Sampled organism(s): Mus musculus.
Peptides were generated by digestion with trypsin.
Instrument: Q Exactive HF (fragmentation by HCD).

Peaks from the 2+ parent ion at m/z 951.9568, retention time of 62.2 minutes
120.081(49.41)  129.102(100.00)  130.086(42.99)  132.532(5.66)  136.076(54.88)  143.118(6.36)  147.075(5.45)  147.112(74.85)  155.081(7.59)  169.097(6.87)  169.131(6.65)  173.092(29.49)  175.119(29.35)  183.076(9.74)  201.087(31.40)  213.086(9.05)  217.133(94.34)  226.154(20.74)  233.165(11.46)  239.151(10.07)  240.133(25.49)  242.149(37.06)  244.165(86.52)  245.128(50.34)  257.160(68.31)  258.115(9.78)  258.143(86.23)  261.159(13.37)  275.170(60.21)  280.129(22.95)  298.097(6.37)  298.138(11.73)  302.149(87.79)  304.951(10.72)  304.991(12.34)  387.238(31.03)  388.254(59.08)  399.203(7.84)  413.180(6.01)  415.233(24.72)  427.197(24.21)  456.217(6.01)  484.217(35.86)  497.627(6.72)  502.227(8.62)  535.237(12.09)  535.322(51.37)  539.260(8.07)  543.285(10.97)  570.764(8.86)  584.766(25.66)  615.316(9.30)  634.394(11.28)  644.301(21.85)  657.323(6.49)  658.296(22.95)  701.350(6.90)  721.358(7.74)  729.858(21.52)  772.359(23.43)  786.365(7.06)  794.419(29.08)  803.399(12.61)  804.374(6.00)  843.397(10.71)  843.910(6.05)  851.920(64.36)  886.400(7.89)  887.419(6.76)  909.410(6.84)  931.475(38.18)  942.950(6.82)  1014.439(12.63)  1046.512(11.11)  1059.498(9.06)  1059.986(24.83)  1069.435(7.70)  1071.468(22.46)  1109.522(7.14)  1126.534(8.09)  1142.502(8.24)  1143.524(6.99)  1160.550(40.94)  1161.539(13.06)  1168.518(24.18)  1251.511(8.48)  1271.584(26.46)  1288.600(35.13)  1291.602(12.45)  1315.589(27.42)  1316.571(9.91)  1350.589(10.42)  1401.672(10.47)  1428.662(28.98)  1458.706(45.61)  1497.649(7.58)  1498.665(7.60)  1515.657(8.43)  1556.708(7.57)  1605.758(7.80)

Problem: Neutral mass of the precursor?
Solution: (m/z − 1.00728) × 2 = 1901.899 Da.

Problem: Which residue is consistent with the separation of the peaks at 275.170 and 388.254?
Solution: That is a gap of 113.084, so it matches leucine or isoleucine (L/I) (residue mass 113.084).

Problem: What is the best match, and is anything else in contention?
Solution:
* EAPFGLQNDHC(+57.02)VFLQK (firm, 99%)

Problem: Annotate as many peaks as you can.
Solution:
147.112: y(1)
275.170: y(2)
388.254: y(3)
535.322: y(4)
634.394: y(5)
794.419: y(6)
931.475: y(7)
1046.512: y(8)
1160.550: y(9)
1288.600: y(10)
1401.672: y(11)
701.350: y(11)^2+
1458.706: y(12)
729.858: y(12)^2+
1605.758: y(13)
803.399: y(13)^2+
851.920: y(14)^2+
201.087: b(2)
298.138: b(3)
502.227: b(5)
615.316: b(6)
1515.657: b(13)
129.102: y(1)-H2O
130.086: y(1)-NH3
257.160: y(2)-H2O
258.143: y(2)-NH3
1143.524: y(9)-NH3
1271.584: y(10)-NH3
721.358: y(12)-NH3^2+
843.397: y(14)-NH3^2+
183.076: b(2)-H2O
280.129: b(3)-H2O
427.197: b(4)-H2O
484.217: b(5)-H2O
1251.511: b(11)-H2O
1350.589: b(12)-H2O
1497.649: b(13)-H2O
173.092: a(2)
942.950: parent-H2O^2+
169.097: int(AP)
217.133: int(PF-CO)
233.165: int(FL-CO)
242.149: int(LQ)
245.128: int(PF)
261.159: int(FL)
298.097: int(HC(+57.02))
302.149: int(PFG)
415.233: int(PFGL)
120.081: F immonium
1498.665: b(13)-H2O isotope

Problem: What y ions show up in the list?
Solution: y1, y2, y3, y4, y5, y6, y7, y8, y9, y10, y11, y12, y13 and y14.